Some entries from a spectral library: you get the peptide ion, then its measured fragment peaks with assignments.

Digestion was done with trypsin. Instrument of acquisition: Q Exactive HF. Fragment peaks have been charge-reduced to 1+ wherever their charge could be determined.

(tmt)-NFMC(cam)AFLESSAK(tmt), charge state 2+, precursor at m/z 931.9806
120.081 9 imm. F
136.076 7
158.136 3
173.150 5
175.156 3
176.160 5
186.153 3
188.160 6
203.593 2
212.734 47
229.167 3
230.170 100 cleaved tag
247.197 2
248.181 7
273.213 2
301.243 10
303.223 4
313.243 3
316.200 3
316.218 3 a1
329.238 26
331.218 7
332.123 2
344.213 20 b1
365.074 2
376.275 44 y1
379.142 2 internal C(cam)AF
442.322 17
447.313 5 y2
463.286 5 a2
473.328 70
491.281 11 b2
494.282 3
513.359 24
534.344 6 y3
543.298 2
569.358 3
572.397 7
574.304 26
587.371 7
613.353 3
620.397 3
621.376 6 y4
622.323 4 b3
641.349 6
643.432 2
676.423 17
687.387 10
712.386 9
750.419 3 y5
754.358 4 a4
782.351 8 b4
800.471 5
823.488 9
853.390 9 b5
894.528 6
972.458 3 a6
1000.456 9 b6
1008.571 10
1103.593 7
1107.642 3
1131.586 8
1143.519 2
1244.668 3
Posterior probability: 99%

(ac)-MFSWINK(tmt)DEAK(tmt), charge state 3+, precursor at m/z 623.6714
120.081 100 imm. F
132.081 7
133.713 2
136.076 7
146.063 5 a1
155.894 2
159.092 41 imm. W
168.470 2
173.804 2
174.058 3 b1
181.097 3
187.107 3
187.758 3
194.685 2
211.607 3
212.103 4
217.097 15
230.170 63 cleaved tag
230.795 2
236.150 2
246.123 7
248.180 3
272.175 5
278.742 3
321.126 13 b2
322.950 3
344.015 2
375.539 3
375.566 6
376.275 40 y1
390.147 10 b3-H2O
403.175 4
444.301 6
447.312 18 y2
496.645 3
528.333 5
557.386 3
558.344 5 y3-H2O
576.080 3
576.354 13 y3
581.844 23 y6(2+)
587.334 5 internal NK(tmt)D
629.876 3 y7-NH3(2+)
633.413 6
654.950 3
671.475 3
681.325 3
691.382 7 y4
694.447 2
700.418 6 internal INK(tmt)D
714.421 7
714.453 3
716.374 5 internal NK(tmt)DE
733.382 3
737.812 3
755.460 5
857.693 4
916.507 3
1002.758 3
1004.557 4
1041.845 3
1177.873 3
1228.830 3
1430.071 3
Posterior probability: 99%

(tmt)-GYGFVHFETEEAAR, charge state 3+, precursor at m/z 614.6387
120.080 49 imm. F
136.075 22 imm. Y
140.008 3
157.107 3 y1-H2O
158.092 15 y1-NH3
173.149 6
175.118 45 y1
176.159 4
186.152 3
211.957 3
213.086 5 internal ET-H2O
213.780 45
229.129 8 y2-NH3
230.169 85 cleaved tag
231.096 11 internal ET
237.133 3 internal VH
241.081 5
242.214 3
247.819 3
248.180 34
249.122 6 internal FE-CO
257.138 7 internal HF-CO
277.117 6 internal FE
285.133 9 internal HF
287.190 7 b1
300.165 6 y3-NH3
301.242 7
312.117 3
315.257 4
317.192 16 y3
343.253 6
345.195 6
360.138 7 internal ETE
364.772 3
376.274 29
378.164 8 internal FET
384.857 2
416.259 3
422.258 3 a2
433.294 3
445.737 4 b6(2+)
446.235 12 y4
450.253 12 b2
479.279 5 a3
490.252 3
507.273 59 b3
523.820 3
534.225 3
626.347 85 a4
654.341 100 b4
658.314 3 y6-H2O
676.323 14 y6
679.361 3
725.415 31 a5
753.409 48 b5
785.951 3
787.354 3 y7-H2O
805.364 23 y7
952.431 15 y8
953.434 18 y8+i
969.418 3
1071.558 3
1208.439 3
1836.963 3
Posterior probability: 99%